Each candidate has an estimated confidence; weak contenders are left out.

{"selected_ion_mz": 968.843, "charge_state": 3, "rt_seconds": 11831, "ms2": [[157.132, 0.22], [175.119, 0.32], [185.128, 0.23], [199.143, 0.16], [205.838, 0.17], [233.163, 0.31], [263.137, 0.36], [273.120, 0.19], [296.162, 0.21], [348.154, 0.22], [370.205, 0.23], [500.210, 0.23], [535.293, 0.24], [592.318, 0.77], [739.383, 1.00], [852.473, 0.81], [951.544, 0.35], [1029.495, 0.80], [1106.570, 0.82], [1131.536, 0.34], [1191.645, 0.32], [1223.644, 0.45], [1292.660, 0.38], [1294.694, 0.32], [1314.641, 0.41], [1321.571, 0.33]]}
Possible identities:
1. VVGGGVGGITESDANLALASNAVLFGFNVR (90%)
Modifications: none
Molecular formula: C128H206N36O41
Calculated mass: 2903.5141 Da
Explained intensity: 52%
Bonds covered: 10 of 29
From protein: Translation initiation factor IF-2 (infB, Q9HV55)
Species: Pseudomonas aeruginosa
Observed mass: 2903.507 Da
Peak assignments: LA-CO internal 157.132, y1 175.119, LA internal 185.128, b2 199.143, ASN internal 273.120, b5 370.205, y4 535.293, y5 592.318, y6 739.383, y7 852.473, y8 951.544, y11 1223.644, y12 1294.694

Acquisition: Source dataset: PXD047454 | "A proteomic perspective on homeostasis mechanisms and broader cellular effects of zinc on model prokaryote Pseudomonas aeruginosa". Sample organism: Pseudomonas aeruginosa PAO1. Proteins were proteolysed with trypsin. Acquisition was done on Q Exactive.